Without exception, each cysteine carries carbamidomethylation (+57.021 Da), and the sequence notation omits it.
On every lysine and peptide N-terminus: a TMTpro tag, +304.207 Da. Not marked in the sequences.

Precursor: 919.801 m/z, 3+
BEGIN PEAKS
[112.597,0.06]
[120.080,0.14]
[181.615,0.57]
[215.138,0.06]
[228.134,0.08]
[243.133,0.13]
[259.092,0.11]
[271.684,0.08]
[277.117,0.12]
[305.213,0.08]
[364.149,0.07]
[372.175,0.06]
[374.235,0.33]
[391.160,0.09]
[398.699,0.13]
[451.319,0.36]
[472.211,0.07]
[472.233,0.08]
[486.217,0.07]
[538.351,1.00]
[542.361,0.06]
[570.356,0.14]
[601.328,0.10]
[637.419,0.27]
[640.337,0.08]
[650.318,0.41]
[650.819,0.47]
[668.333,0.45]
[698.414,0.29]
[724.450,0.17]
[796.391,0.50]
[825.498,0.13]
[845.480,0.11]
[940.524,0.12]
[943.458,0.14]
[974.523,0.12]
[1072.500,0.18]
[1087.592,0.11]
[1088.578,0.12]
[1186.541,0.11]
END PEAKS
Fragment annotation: 120.080 immonium F | 215.138 int. LE-CO | 228.134 int. VQ | 243.133 int. LE | 259.092 int. EE | 277.117 int. FE | 305.213 intact tag | 364.149 int. FDT | 372.175 int. LEE | 391.160 int. FEN | 451.319 y1 | 472.211 b1 | 486.217 int. ENLE | 538.351 y2 | 570.356 b3-H3PO4 | 637.419 y3 | 640.337 a3 | 650.318 b3-H2O | 668.333 b3 | 698.414 b4-H3PO4 | 724.450 y4 | 796.391 b4 | 825.498 y5 | 845.480 b5-H3PO4 | 940.524 y6 | 943.458 b5 | 974.523 b6-H3PO4 | 1072.500 b6 | 1087.592 y7 | 1186.541 b7
Suggested sequence: S(ph)PVQFENLEEIFDTSVSK
Confidence: 0.99
Alternatives: none found
Monoisotopic mass: 2756.3807 Da
Explained intensity: 74%
Bonds covered: 13 of 17
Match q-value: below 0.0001
Protein: Dystonin (DST, Q03001)
Protein positions: 2919-2936
Protein's organism: Homo sapiens
Neutral mass: 2756.381 Da
Order not shown by the fragments: P2-V3, L8-I11

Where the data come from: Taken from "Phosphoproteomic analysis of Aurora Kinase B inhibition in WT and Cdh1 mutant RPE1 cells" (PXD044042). Biological source: Homo sapiens. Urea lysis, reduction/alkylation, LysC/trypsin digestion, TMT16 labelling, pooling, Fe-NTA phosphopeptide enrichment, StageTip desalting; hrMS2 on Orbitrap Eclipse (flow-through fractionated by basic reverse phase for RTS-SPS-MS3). Conditions of this sample: strain: RPE1; material: cells; tmt mix: wild type and Cdh1 mutant, barasertib and untreated. Protein cleavage by trypsin. MS2 spectra: HCD, acquired on Orbitrap Eclipse.